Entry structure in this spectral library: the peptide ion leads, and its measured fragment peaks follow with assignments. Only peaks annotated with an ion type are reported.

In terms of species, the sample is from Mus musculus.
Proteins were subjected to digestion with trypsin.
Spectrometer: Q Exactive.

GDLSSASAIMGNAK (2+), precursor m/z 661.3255
201.123   6 = y2-NH3
218.150   3 = y2
272.161   3 = int(SAI)
286.139   6 = b3
303.112   4 = int(MGN)
315.166   4 = y3-NH3
332.193   7 = y3
355.161   6 = b4-H2O
372.188   5 = y4-NH3
373.171   8 = b4
374.147   5 = int(MGNA)
389.214   30 = y4
503.231   11 = y5-NH3
520.255   60 = y5
633.339   40 = y6
704.376   40 = y7
791.409   100 = y8
862.444   71 = y9
931.461   11 = y10-H2O
949.476   92 = y10
1036.506   93 = y11
Posterior probability: 99%